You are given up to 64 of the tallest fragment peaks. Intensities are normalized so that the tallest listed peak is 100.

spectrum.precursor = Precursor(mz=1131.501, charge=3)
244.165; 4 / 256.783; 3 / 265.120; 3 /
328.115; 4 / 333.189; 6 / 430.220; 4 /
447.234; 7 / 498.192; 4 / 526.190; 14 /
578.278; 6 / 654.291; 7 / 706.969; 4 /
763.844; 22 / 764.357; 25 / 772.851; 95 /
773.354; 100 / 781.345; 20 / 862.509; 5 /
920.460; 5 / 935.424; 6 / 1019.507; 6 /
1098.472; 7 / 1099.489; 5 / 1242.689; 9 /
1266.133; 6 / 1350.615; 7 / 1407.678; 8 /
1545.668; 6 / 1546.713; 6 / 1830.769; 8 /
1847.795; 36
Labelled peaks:
773.354,y13^2+ isotope
772.851,y13^2+
764.357,y5
763.844,y13-H2O^2+
447.234,y3
1350.615,y11
1098.472,b8-H2O
935.424,b7-H2O
333.189,y2
1019.507,y8
578.278,y4
265.120,internal YT
Rank 1: [Acetyl]-RYYWGGQYTWDMAKHGTDDGVVWMNWK
Estimated confidence: 0.90
Modified residues: acetylation on the N-terminus | Molecular formula: C157H210N40O42S2 | Calculated monoisotopic mass: 3391.4968 Da | Matched intensity: 65% | Organism: Homo sapiens | Neutral mass: 3391.481 Da | Order taken from the database: R1-K14, H15-G16, T17-D19, G20-V22, W26-K27

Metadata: The sample was sourced from Homo sapiens. Sample conditions: material: colon mucosa biopsy; clinical group: rheumatoid arthritis, gastrointestinal healthy; method: label-free LC-MS/MS, Q Exactive Plus, positive DDA. The fragmentation method was HCD.